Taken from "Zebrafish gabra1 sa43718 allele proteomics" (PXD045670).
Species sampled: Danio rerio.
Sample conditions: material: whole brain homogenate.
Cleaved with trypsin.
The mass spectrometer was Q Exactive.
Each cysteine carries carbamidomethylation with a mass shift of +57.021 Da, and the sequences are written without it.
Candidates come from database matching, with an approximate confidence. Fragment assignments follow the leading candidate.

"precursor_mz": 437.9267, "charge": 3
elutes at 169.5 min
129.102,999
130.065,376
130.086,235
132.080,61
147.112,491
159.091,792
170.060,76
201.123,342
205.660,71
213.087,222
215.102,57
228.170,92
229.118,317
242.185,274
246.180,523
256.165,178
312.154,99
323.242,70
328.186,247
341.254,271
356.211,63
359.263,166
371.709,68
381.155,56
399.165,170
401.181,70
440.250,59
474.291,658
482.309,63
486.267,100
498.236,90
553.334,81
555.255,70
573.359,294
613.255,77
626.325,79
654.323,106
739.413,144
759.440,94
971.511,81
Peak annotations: 129.102 = y1-H2O | 130.086 = y1-NH3 | 147.112 = y1 | 159.091 = imm. W | 201.123 = int. DI-CO | 213.087 = int. PD | 215.102 = int. VD | 228.170 = y2-H2O | 229.118 = int. DI | 242.185 = b2 | 246.180 = y2 | 312.154 = int. VPD | 323.242 = b3-H2O | 328.186 = int. VDI | 341.254 = b3 | 359.263 = y3 | 371.709 = y6-NH3 2+ | 399.165 = int. PDW | 401.181 = int. DWV | 440.250 = int. KVPD | 474.291 = y4 | 486.267 = y8 2+ | 498.236 = int. VPDW | 553.334 = b5 | 573.359 = y5 | 739.413 = b6 | 759.440 = y6 | 971.511 = y8
Rank 1: LKVPDWVDIVK
How sure: 0.99
Precursor error: -1.2 ppm
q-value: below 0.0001
Neutral mass: 1310.758 Da
Order not shown by the fragments: L1-K2, P4-D5